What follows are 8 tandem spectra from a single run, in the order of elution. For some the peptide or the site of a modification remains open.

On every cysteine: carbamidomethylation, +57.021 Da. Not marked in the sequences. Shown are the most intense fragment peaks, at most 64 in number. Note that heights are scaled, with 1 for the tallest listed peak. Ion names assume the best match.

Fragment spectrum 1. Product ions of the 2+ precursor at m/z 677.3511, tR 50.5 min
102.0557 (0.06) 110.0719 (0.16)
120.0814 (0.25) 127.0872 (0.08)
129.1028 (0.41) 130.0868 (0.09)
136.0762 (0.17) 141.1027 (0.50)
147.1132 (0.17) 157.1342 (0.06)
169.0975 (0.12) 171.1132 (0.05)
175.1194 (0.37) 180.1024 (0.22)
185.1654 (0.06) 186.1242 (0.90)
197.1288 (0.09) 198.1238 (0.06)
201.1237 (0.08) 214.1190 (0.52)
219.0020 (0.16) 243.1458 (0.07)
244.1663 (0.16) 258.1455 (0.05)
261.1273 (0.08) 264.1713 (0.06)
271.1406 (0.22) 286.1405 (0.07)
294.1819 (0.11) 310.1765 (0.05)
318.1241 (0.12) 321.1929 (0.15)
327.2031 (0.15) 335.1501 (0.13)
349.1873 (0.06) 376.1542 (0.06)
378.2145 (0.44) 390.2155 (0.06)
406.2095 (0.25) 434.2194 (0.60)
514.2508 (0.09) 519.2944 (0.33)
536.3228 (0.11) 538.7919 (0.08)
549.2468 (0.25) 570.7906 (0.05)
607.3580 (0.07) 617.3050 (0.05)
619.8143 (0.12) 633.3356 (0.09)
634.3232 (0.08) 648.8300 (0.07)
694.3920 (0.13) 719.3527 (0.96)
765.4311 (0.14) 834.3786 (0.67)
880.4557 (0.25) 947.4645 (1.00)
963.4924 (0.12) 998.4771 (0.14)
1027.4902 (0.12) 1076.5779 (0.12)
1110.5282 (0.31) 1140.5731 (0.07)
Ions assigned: [(147.1132, "y1"), (294.1819, "y2"), (536.3228, "y3"), (607.3580, "y4"), (694.3920, "y5"), (765.4311, "y6"), (880.4557, "y7"), (1027.4902, "y8"), (514.2508, "y8(2+)"), (1140.5731, "y9"), (570.7906, "y9(2+)"), (214.1190, "b2"), (327.2031, "b3"), (129.1028, "y1-H2O"), (130.0868, "y1-NH3"), (519.2944, "y3-NH3"), (963.4924, "y8-CH4SO"), (1076.5779, "y9-CH4SO"), (538.7919, "y9-CH4SO(2+)"), (310.1765, "b3-NH3"), (186.1242, "a2"), (376.1542, "LM(ox)D internal"), (120.0814, "immonium F")]
Suggested sequence: NVLM(ox)DASAK(gg)FK
Confidence: 0.90
Mass error: +8.7 ppm
Bonds covered: 9 of 10
Taxon: Homo sapiens
Order not fixed by the main ion series: N1-V2

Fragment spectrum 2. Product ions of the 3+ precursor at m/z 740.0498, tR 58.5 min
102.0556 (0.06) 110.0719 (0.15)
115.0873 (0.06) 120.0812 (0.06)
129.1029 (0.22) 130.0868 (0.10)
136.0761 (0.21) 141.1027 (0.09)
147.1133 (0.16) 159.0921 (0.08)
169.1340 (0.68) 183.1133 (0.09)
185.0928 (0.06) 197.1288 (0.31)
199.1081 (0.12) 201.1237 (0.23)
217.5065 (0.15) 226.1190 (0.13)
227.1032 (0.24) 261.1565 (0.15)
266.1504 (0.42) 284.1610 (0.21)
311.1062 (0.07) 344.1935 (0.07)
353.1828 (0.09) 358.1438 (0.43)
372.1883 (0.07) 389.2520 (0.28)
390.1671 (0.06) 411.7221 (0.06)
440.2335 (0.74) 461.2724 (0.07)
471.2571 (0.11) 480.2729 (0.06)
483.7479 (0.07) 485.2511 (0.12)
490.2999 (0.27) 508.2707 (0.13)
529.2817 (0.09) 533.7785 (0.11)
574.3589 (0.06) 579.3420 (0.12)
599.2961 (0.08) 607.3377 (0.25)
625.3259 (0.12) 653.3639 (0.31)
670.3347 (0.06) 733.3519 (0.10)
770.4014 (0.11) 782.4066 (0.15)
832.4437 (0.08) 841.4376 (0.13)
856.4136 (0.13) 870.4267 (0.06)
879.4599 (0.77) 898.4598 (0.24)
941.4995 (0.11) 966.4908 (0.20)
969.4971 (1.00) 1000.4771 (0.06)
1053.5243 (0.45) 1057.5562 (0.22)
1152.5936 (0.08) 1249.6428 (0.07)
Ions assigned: [(147.1133, "y1"), (389.2520, "y2"), (490.2999, "y3"), (653.3639, "y4"), (782.4066, "y5"), (879.4599, "y6"), (440.2335, "y6(2+)"), (966.4908, "y7"), (483.7479, "y7(2+)"), (1053.5243, "y8"), (1152.5936, "y9"), (1249.6428, "y10"), (625.3259, "y10(2+)"), (508.2707, "b4"), (607.3377, "b5"), (770.4014, "b6"), (841.4376, "b7"), (898.4598, "b8"), (969.4971, "b9"), (485.2511, "b9(2+)"), (533.7785, "b10(2+)"), (129.1029, "y1-H2O"), (130.0868, "y1-NH3"), (480.2729, "a4"), (579.3420, "a5"), (941.4995, "a9"), (169.1340, "PV-CO internal"), (185.0928, "SP internal"), (197.1288, "PV internal"), (199.1081, "PE-CO internal"), (226.1190, "GAP internal"), (227.1032, "PE internal"), (266.1504, "PVS-H2O internal"), (284.1610, "PVS internal"), (344.1935, "TK(gg) internal"), (390.1671, "PEY internal"), (733.3519, "PEYTK(gg) internal"), (102.0556, "immonium E"), (110.0719, "immonium H"), (136.0761, "immonium Y"), (159.0921, "immonium W")]
Suggested sequence: LWAHVYAGAPVSSPEYTK(gg)K
Confidence: 0.99
Mass error: +2.6 ppm
Bonds covered: 15 of 18
Taxon: Homo sapiens
Order not fixed by the main ion series: L1-H4

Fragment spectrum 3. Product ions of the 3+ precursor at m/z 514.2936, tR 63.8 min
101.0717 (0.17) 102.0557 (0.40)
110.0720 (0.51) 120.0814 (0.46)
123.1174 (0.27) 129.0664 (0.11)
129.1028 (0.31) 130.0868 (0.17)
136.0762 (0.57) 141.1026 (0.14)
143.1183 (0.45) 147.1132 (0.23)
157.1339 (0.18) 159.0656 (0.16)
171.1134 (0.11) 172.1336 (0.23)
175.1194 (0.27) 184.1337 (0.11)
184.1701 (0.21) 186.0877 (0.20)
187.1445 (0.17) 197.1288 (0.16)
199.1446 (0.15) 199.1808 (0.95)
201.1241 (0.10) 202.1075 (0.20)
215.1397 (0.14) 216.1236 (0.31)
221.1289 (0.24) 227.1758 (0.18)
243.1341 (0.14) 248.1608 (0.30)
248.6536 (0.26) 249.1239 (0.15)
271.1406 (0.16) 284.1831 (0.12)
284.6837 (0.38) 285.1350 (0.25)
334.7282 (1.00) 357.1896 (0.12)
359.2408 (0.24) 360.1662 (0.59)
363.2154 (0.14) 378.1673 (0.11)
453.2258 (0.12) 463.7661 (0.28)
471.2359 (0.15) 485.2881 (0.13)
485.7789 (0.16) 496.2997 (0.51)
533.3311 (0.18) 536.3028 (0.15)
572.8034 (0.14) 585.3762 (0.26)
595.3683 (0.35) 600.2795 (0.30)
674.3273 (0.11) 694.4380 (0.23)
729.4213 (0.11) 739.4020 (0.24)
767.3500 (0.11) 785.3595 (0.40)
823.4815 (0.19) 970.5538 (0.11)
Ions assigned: [(175.1194, "y1"), (359.2408, "y3"), (496.2997, "y4"), (248.6536, "y4(2+)"), (595.3683, "y5"), (694.4380, "y6"), (823.4815, "y7"), (970.5538, "y8"), (485.7789, "y8(2+)"), (536.3028, "y9(2+)"), (357.1896, "b2"), (378.1673, "TFE internal"), (102.0557, "immonium E"), (110.0720, "immonium H"), (120.0814, "immonium F")]
Suggested sequence: NK(gg)LTFEVVHLAR
Confidence: 0.99
Mass error: +4.4 ppm
Bonds covered: 9 of 11
Taxon: Homo sapiens
Order not fixed by the main ion series: N1-K2, L10-A11

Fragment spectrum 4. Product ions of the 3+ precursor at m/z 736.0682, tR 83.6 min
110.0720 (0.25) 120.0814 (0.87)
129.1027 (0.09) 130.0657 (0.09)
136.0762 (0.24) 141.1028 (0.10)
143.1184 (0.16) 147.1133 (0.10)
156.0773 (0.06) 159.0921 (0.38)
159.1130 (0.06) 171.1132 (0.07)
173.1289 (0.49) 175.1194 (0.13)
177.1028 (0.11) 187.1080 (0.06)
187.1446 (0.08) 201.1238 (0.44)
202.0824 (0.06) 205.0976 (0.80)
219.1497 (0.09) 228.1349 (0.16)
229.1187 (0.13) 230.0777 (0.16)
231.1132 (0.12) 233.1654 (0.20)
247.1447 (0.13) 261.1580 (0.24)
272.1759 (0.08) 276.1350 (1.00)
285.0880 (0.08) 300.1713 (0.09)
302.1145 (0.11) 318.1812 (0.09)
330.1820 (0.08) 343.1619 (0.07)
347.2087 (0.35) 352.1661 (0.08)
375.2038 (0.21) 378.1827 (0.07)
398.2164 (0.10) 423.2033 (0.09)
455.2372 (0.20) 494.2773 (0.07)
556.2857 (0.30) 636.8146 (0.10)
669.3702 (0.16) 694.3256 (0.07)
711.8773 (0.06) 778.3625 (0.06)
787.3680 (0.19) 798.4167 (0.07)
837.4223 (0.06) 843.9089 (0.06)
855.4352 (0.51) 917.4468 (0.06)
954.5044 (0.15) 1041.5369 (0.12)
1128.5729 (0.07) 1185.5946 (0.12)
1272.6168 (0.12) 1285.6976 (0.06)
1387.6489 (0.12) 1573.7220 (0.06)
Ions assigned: [(175.1194, "y1"), (1285.6976, "y10"), (711.8773, "y11(2+)"), (201.1238, "b2"), (837.4223, "b15-NH3(2+)"), (173.1289, "a2"), (110.0720, "immonium H")]
Suggested sequence: SLVEIIEHGLVDEQQK(gg)VR
Confidence: 0.60
Probably mixed in: FGAVFLWDSGSSVGEITGHNK (3+, m/z 736.70): y1 147.1133, b2 205.0976, y2 261.1580, b3 276.1350, b4 375.2038, y3 398.2164, y4 455.2372, y5 556.2857, y6 669.3702, y8 855.4352, y9 954.5044, y10 1041.5369, y13 1272.6168, y14 1387.6489, y15 1573.7220

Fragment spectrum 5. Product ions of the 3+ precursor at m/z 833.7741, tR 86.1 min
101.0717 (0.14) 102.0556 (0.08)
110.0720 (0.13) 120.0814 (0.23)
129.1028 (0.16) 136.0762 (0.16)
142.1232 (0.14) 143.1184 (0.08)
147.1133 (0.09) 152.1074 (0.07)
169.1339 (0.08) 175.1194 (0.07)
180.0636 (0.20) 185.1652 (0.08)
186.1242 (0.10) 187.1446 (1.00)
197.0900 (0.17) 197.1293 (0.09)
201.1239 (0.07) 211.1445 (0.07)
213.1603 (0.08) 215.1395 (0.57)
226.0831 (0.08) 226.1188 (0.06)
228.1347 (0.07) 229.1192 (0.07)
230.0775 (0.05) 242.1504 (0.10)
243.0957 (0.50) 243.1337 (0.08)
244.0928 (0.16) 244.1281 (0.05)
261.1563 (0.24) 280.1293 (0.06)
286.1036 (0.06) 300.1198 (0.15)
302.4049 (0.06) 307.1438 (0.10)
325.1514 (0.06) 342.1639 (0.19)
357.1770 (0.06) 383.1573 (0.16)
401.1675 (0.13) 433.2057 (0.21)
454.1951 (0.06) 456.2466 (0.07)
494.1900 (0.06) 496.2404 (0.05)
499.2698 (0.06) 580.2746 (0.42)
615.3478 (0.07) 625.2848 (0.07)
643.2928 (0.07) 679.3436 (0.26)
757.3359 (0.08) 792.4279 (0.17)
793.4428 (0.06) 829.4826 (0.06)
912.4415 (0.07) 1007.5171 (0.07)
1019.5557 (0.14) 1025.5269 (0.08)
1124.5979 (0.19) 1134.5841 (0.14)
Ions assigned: [(147.1133, "y1"), (261.1563, "y2"), (433.2057, "y4"), (580.2746, "y5"), (679.3436, "y6"), (792.4279, "y7"), (1019.5557, "y10"), (1134.5841, "y11"), (215.1395, "b2"), (912.4415, "b9"), (1025.5269, "b10"), (1124.5979, "b11"), (129.1028, "y1-H2O"), (244.1281, "y2-NH3"), (197.1293, "b2-H2O"), (1007.5171, "b10-H2O"), (187.1446, "a2"), (185.1652, "IV-CO internal"), (201.1239, "TV internal"), (213.1603, "IV internal"), (228.1347, "GGL internal"), (230.0775, "DN internal"), (242.1504, "IQ internal"), (244.0928, "QD internal"), (357.1770, "IQD internal"), (456.2466, "VIQD internal"), (101.0717, "immonium Q"), (110.0720, "immonium H"), (120.0814, "immonium F")]
Suggested sequence: LTSDATVHSIVIQDGGLLVFGDNK
Confidence: 0.99
Mass error: -0.5 ppm
Bonds covered: 12 of 23
Taxon: Homo sapiens
Order not fixed by the main ion series: L1-T2, S3-S9, I12-Q13, G15-L17, G21-D22

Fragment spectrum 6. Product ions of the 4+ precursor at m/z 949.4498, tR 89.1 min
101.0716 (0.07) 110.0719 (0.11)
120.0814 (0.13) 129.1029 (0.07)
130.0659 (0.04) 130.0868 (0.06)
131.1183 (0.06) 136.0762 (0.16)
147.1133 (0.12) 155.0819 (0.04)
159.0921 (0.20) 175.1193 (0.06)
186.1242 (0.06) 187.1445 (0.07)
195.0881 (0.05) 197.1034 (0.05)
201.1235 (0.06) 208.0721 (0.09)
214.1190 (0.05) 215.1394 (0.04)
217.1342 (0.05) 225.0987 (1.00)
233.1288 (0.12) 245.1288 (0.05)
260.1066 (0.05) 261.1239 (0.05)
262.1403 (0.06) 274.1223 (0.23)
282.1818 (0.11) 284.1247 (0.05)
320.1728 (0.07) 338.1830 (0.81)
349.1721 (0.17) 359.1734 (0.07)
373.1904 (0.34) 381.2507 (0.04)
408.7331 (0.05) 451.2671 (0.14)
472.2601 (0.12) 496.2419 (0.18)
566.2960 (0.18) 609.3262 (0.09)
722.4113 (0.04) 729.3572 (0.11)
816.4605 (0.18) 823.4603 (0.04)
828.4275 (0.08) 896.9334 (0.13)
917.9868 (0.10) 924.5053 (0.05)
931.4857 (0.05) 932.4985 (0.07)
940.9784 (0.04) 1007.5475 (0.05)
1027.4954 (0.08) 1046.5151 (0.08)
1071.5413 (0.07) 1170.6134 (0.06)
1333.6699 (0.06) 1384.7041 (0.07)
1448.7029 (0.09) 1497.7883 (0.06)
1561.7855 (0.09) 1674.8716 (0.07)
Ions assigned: [(147.1133, "y1"), (816.4605, "y6"), (408.7331, "y6(2+)"), (931.4857, "y7"), (1046.5151, "y8"), (896.9334, "y14(2+)"), (274.1223, "b2"), (373.1904, "b3"), (472.2601, "b4"), (129.1029, "y1-H2O"), (130.0868, "y1-NH3"), (284.1247, "GPE internal"), (359.1734, "CVV internal"), (101.0716, "immonium Q"), (120.0814, "immonium F"), (136.0762, "immonium Y"), (159.0921, "immonium W")]
Suggested sequence: LCVVLGPYGPEWQENPYPFQCTIDDPTK(gg)QTK
Confidence: 0.90
Mass error: -1.5 ppm
Bonds covered: 8 of 30
Taxon: Homo sapiens
Order not fixed by the main ion series: L1-C2, L5-Y17, P18-I23, P26-T30
Probably mixed in: SHLLDYVM(ox)TTLLFSDK (2+, m/z 949.98): b2 225.0987, y2 262.1403, b3 338.1830, y3 349.1721, b4 451.2671, y4 496.2419, b5 566.2960, y5 609.3262, y6 722.4113, b6 729.3572, y7 823.4603, b7 828.4275, y8 924.5053, y9 1071.5413, y10 1170.6134, y11 1333.6699, y12 1448.7029, y13 1561.7855, y14 1674.8716

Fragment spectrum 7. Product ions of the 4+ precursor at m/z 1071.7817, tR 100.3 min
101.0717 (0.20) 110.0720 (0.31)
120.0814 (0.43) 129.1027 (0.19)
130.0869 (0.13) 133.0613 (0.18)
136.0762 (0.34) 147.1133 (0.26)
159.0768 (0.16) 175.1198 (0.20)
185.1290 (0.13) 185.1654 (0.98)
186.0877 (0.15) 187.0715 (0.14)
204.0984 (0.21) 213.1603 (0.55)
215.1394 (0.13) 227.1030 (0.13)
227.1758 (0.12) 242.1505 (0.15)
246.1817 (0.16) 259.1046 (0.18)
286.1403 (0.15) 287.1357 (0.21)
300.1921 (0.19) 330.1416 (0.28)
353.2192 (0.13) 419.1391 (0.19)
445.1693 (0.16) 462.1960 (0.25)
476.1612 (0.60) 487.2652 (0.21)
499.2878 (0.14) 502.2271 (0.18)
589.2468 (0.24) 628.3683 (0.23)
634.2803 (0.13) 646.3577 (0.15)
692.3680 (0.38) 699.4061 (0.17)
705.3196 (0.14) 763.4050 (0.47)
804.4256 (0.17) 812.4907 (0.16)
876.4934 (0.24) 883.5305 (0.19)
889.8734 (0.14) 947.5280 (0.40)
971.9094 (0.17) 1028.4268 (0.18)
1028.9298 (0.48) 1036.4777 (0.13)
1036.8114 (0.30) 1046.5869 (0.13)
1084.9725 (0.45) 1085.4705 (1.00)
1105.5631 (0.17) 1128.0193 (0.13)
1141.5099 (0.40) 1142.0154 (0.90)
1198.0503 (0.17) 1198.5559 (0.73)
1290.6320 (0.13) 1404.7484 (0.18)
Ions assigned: [(147.1133, "y1"), (246.1817, "y2"), (692.3680, "y6"), (763.4050, "y7"), (876.4934, "y8"), (947.5280, "y9"), (1046.5869, "y10"), (213.1603, "b2"), (300.1921, "b3"), (499.2878, "b5"), (646.3577, "b6"), (129.1027, "y1-H2O"), (130.0869, "y1-NH3"), (628.3683, "y6-CH4SO"), (699.4061, "y7-CH4SO"), (812.4907, "y8-CH4SO"), (883.5305, "y9-CH4SO"), (353.2192, "b4-H2O"), (185.1654, "a2"), (242.1505, "IAG internal"), (287.1357, "SAQ internal"), (101.0717, "immonium Q"), (110.0720, "immonium H"), (120.0814, "immonium F")]
Suggested sequence: LVSAQFPIDHFTHIFIDEAGHCM(ox)EPESLVAIAGLM(ox)EVK
Confidence: 0.90
Mass error: +5.5 ppm
Bonds covered: 11 of 37
Taxon: Homo sapiens
Order not fixed by the main ion series: L1-V2, A4-Q5, P7-L28, G33-E36

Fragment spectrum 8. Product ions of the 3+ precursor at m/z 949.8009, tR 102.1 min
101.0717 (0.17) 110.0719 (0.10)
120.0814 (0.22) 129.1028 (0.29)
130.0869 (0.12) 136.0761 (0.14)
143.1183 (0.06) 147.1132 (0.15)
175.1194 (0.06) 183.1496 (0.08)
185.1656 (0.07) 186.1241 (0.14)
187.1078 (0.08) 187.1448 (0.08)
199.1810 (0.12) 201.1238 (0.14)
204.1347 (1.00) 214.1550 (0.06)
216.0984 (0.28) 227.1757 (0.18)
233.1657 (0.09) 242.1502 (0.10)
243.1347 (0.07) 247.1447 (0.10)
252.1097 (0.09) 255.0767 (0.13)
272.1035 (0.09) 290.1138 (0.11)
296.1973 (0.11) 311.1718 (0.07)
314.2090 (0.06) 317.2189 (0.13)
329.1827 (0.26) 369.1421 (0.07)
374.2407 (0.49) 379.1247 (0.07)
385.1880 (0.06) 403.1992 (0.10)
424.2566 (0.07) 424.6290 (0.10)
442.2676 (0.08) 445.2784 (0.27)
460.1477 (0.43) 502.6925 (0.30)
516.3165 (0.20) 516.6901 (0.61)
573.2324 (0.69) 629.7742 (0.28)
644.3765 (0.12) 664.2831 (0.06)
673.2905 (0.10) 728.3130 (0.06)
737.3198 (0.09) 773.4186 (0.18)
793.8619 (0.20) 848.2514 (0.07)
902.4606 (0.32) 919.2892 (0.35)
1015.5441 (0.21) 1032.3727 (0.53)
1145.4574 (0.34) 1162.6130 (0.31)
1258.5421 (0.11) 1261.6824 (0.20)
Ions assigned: [(147.1132, "y1"), (204.1347, "y2"), (317.2189, "y3"), (374.2407, "y4"), (445.2784, "y5"), (516.3165, "y6"), (644.3765, "y7"), (773.4186, "y8"), (902.4606, "y9"), (1015.5441, "y10"), (1162.6130, "y11"), (1261.6824, "y12"), (252.1097, "b2"), (848.2514, "b6"), (424.6290, "b6(2+)"), (919.2892, "b7"), (460.1477, "b7(2+)"), (1032.3727, "b8"), (516.6901, "b8(2+)"), (1145.4574, "b9"), (573.2324, "b9(2+)"), (1258.5421, "b10"), (629.7742, "b10(2+)"), (673.2905, "b11(2+)"), (737.3198, "b12(2+)"), (793.8619, "b13(2+)"), (129.1028, "y1-H2O"), (130.0869, "y1-NH3"), (186.1241, "y2-H2O"), (187.1078, "y2-NH3"), (664.2831, "b11-H2O(2+)"), (728.3130, "b12-H2O(2+)"), (199.1810, "IL-CO internal"), (201.1238, "LS internal"), (214.1550, "QI-CO internal"), (216.0984, "SQ internal"), (227.1757, "IL internal"), (242.1502, "QI internal"), (243.1347, "IE internal"), (247.1447, "VF internal"), (296.1973, "LLS-H2O internal"), (311.1718, "LSQ-H2O internal"), (314.2090, "LLS internal"), (329.1827, "LSQ internal"), (442.2676, "LLSQ internal"), (101.0717, "immonium Q"), (110.0719, "immonium H"), (120.0814, "immonium F")]
Suggested sequence: NHECCM(ox)AILLSQIVFIEEQAAGIGK
Confidence: 0.99
Mass error: +1.5 ppm
Bonds covered: 20 of 24
Taxon: Homo sapiens
Order not fixed by the main ion series: N1-H2, E3-M6

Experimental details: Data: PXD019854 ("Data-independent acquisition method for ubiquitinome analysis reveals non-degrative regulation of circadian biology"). The sample material stems from Homo sapiens. Experimental condition: strain: U2OS; material: cells; treatment: MG132 (proteasome inhibitor); dose: 10 µM; time: 4 h; medium: DMEM with 10% fetal bovine serum; extract: diGly (K-ε-GG) antibody enrichment; fraction: pool P2. Proteins were subjected to digestion with trypsin. Acquired on Q Exactive with HCD.